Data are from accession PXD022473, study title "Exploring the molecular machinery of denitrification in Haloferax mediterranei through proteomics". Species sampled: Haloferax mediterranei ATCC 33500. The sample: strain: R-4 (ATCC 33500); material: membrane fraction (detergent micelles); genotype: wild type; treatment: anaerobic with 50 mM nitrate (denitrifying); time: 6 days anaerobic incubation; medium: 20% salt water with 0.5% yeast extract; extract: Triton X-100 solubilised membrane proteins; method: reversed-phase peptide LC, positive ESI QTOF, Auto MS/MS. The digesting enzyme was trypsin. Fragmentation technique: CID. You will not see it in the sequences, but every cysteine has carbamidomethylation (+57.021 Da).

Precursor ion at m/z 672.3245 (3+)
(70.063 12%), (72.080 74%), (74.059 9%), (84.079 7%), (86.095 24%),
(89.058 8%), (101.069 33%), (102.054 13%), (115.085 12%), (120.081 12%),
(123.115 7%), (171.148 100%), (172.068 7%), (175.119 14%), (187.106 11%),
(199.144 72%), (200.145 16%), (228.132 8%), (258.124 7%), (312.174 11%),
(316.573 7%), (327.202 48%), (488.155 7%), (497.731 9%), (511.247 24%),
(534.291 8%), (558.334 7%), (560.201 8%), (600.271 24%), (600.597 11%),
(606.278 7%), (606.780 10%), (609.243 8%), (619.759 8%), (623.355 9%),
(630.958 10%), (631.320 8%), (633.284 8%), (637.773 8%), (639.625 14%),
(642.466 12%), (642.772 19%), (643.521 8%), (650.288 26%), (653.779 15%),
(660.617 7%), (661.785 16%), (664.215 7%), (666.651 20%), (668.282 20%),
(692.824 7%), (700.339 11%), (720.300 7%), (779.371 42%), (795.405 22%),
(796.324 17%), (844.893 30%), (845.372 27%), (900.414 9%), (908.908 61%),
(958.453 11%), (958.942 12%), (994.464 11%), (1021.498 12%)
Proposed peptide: VVQMSALGADPEGDTAYIR, carrying a sodium ion in place of a proton (+21.982 Da) at an undetermined site
Est. probability: 90%
Could also be: none close
Neutral mass: 2013.952 Da
Annotation: [(70.06, "P immonium"), (72.08, "V immonium"), (86.10, "L/I immonium"), (102.05, "E immonium"), (171.15, "a2"), (175.12, "y1"), (199.14, "b2"), (200.15, "b2 isotope"), (312.17, "y5++"), (327.20, "b3"), (511.25, "y9++"), (606.28, "y11-H2O++"), (606.78, "y11-H2O++ isotope"), (623.36, "y5"), (666.65, "precursor-NH3+++"), (700.34, "y13++"), (779.37, "y15++"), (795.41, "y7"), (844.89, "y16++"), (900.41, "y17-NH3++"), (908.91, "y17++"), (958.45, "y18++"), (994.46, "b10"), (1021.50, "y9")]